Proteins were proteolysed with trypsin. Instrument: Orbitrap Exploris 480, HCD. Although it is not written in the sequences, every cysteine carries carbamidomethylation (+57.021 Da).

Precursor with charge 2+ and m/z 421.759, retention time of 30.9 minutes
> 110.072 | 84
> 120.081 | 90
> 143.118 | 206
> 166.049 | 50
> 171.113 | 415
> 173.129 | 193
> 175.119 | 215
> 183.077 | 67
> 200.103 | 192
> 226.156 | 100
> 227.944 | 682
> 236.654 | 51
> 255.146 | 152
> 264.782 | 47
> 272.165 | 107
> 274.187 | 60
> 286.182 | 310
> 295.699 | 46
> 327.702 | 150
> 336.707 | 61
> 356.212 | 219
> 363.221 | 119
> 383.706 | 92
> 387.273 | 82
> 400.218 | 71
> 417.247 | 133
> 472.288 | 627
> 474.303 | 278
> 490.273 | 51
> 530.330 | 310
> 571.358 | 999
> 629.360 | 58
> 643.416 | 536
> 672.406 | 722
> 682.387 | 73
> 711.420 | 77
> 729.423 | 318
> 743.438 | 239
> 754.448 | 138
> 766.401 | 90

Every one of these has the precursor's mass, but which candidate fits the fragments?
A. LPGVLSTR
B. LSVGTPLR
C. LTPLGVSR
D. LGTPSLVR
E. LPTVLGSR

Selected: D, LGTPSLVR.

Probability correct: 99%
Fragment ions:
y5: 571.358
y6: 672.406
b2: 171.113
y7: 729.423
y5^2: 286.182
y4: 474.303
y7-H2O^2: 356.212
y1: 175.119
a2: 143.118
y6-H2O^2: 327.702
y3: 387.273
y7-H2O: 711.420
y6^2: 336.707
y2: 274.187